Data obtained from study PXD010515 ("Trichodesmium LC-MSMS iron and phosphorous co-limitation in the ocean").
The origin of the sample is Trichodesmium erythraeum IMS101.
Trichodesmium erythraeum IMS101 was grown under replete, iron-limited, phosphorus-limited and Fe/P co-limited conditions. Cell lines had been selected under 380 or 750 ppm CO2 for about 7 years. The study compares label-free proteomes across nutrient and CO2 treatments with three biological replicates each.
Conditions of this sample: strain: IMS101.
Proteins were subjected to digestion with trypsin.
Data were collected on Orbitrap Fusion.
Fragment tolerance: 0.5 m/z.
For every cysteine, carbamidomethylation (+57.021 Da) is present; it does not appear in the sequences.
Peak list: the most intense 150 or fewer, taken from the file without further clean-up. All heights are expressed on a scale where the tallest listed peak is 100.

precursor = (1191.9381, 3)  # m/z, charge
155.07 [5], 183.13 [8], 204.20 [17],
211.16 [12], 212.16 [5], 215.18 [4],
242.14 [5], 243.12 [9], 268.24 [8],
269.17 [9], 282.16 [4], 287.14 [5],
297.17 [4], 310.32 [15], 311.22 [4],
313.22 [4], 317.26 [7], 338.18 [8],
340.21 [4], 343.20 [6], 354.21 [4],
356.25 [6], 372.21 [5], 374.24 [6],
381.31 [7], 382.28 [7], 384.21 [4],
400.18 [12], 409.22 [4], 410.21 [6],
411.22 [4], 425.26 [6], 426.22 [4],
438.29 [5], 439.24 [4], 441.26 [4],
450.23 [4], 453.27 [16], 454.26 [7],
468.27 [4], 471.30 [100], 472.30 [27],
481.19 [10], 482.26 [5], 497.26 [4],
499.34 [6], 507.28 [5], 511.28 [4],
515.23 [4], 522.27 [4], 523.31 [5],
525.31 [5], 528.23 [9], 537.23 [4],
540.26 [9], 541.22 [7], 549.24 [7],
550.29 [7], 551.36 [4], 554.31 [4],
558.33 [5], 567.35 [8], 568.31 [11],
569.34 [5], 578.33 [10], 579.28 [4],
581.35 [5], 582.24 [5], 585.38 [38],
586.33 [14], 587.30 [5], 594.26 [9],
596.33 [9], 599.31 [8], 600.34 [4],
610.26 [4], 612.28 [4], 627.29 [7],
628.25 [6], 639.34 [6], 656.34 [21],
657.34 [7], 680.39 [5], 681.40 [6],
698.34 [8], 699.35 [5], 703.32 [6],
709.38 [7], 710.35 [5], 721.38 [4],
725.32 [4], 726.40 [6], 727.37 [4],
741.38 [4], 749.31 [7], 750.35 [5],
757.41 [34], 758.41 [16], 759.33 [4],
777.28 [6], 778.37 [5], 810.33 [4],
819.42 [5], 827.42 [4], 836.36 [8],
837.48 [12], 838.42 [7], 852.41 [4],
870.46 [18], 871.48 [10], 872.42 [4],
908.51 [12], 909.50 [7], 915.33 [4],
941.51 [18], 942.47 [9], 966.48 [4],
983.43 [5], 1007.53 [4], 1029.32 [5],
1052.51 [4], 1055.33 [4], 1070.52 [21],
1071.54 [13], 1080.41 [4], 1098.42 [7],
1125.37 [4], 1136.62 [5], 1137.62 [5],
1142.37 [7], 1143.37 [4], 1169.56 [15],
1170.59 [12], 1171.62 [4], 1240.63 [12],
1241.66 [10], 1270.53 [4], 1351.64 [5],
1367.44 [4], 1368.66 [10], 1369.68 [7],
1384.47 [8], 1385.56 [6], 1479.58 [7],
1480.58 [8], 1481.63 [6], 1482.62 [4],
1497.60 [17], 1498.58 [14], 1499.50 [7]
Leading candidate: ELLSDYDFDGDNIPIVAGSALQAVEALTANPGIGK
Probability correct: 0.99
Modifications: none | Formula: C158H249N39O55 | Calculated mass: 3572.7886 Da | Precursor error: +1.1 ppm | Matched intensity: 51% | Bonds covered: 23 of 34 | Protein match: Elongation factor Tu (tuf, Q118Z2) | Organism: Trichodesmium erythraeum | Observed mass: 3572.792 Da | Order taken from the database: E1-L2, L3-D5, P14-L21, G34-K35
Fragment assignments: 471.30 [y5] | 585.38 [y6] | 757.41 [y8] | 472.30 [y5 M+1] | 656.34 [y7] | 1070.52 [y11] | 870.46 [y9] | 941.51 [y10] | 204.20 [y2] | 1497.60 [b13] | 453.27 [y5-H2O] | 758.41 [y8 M+1] | 1169.56 [y12] | 1498.58 [b13 M+1] | 586.33 [y6 M+1] | 1071.54 [y11 M+1] | 1240.63 [y13] | 1170.59 [y12 M+1] | 568.31 [y6-NH3] | 578.33 [b10++] | 871.48 [y9 M+1] | 1368.66 [y14] | 1241.66 [y13 M+1] | 942.47 [y10 M+1] | 243.12 [b2] | 540.26 [b5-H2O] | 1384.47 [b12] | 836.36 [b7] | 1480.58 [b13-NH3] | 338.18 [b3-H2O] | 657.34 [y7 M+1] | 1098.42 [b9] | 317.26 [y3] | 1479.58 [b13-H2O] | 374.24 [y4] | 703.32 [b6-H2O] | 1481.63 [b13-NH3 M+1] | 639.34 [y7-NH3] | 1385.56 [b12 M+1] | 983.43 [b8] | 569.34 [y6-NH3 M+1] | 558.33 [b5] | 721.38 [b6] | 1052.51 [y11-H2O] | 1270.53 [b11] | 1080.41 [b9-H2O]